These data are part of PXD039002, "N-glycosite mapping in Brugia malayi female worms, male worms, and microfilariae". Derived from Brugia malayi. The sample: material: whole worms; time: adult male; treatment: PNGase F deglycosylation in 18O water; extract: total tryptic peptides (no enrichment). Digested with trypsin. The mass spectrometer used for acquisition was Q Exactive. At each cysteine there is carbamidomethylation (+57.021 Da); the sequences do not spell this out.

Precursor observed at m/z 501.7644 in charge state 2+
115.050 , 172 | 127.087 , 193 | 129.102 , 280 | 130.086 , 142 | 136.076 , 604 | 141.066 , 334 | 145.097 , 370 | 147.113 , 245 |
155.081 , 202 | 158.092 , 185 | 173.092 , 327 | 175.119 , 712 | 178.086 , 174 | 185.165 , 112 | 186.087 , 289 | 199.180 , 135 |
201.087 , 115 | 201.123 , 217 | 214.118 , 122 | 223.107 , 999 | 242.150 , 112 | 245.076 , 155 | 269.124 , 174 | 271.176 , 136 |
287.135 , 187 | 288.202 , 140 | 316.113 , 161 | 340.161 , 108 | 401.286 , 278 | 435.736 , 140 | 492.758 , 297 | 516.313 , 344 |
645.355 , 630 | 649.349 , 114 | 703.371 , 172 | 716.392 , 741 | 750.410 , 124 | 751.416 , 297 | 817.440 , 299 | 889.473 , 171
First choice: GGATAEDLIR 99%
Formula: C41H71N13O16; Calculated mass: 1001.5142 Da; Precursor error: +0.1 ppm; Matched intensity: 58%; Residues whose order the peaks leave open: none
Fragment assignments: 175.119 y1, 288.202 y2, 401.286 y3, 516.313 y4, 645.355 y5, 716.392 y6, 817.440 y7, 115.050 b2, 186.087 b3, 287.135 b4, 271.176 y2-NH3, 435.736 y8-H2O 2+, 269.124 b4-H2O, 340.161 b5-H2O, 158.092 a3, 492.758 p-H2O 2+, 145.097 internal-AT-CO, 155.081 internal-AT-H2O, 173.092 internal-AT, 201.087 internal-AE, 245.076 internal-ED, 316.113 internal-AED